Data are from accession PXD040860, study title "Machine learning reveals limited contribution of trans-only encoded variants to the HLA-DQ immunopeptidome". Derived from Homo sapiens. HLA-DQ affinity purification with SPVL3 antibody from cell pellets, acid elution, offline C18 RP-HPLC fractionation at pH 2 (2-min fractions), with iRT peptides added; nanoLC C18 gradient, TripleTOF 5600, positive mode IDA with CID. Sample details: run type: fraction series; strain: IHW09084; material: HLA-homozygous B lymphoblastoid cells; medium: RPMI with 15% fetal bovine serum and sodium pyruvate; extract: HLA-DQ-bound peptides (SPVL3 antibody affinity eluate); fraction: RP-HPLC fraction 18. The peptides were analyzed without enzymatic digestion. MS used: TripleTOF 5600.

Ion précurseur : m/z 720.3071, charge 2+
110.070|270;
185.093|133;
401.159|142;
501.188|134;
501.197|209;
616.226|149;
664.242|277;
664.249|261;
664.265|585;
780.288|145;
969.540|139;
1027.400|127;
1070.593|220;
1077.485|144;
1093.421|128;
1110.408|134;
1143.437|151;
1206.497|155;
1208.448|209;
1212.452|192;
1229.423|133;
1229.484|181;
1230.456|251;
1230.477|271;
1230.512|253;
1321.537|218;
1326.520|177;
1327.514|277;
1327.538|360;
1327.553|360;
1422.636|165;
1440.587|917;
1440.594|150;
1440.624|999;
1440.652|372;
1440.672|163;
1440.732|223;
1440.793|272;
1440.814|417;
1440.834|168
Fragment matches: y4 at 501.197, y5 at 616.226, y8 at 1027.400, y11 at 1326.520, H immonium at 110.070, y11+i at 1327.514
Match: IPSDTFYDHEDT
Confidence: high, 90%
Calculated mass: 1438.5889 Da; Error: +7.5 ppm; Matched intensity: 12%; Bonds covered: 4 of 11; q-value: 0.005; Source protein: Dystroglycan 1 (DAG1, Q14118); Location: 518-529; Species: Homo sapiens; Observed mass: 1438.600 Da